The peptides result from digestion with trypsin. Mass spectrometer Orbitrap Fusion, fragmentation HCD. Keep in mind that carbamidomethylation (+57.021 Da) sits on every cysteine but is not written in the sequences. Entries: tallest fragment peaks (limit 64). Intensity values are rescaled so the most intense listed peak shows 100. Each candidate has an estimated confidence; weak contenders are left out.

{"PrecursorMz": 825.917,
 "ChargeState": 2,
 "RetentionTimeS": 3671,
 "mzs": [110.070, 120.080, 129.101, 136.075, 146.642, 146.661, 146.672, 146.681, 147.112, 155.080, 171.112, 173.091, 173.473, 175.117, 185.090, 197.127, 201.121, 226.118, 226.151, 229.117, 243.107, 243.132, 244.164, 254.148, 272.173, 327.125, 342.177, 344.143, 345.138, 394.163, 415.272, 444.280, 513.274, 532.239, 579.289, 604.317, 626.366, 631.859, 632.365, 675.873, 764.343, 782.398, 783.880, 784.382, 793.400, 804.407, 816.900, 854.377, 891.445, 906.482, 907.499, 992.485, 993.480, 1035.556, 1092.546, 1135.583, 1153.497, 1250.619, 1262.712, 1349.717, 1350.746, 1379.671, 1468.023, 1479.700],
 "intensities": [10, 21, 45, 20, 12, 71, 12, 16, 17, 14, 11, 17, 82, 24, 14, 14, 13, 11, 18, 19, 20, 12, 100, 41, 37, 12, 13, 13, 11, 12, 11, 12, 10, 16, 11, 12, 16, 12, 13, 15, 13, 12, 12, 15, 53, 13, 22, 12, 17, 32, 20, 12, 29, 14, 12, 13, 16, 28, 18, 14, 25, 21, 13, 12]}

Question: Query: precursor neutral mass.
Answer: By the relation M = (m/z − 1.00728) × 2, M is 1649.819 Da.

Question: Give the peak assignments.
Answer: y1-H2O (129.101) | imm Y (136.075) | y1 (147.112) | b2-H2O (155.080) | b2 (173.091) | y2-H2O (226.151) | y2 (244.164) | b3-H2O (254.148) | int(DTQ-H2O) (327.125) | int(VED) (344.143) | int(DTQ) (345.138) | y4 (444.280) | y7 (793.400) | prec-H2O 2+ (816.900) | y8 (906.482) | y10 (1135.583) | y11 (1250.619) | y12 (1379.671)

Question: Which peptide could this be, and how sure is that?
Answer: {"ATVEDTQIGEYSIPK": "99%"}

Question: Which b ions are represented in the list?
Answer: b2.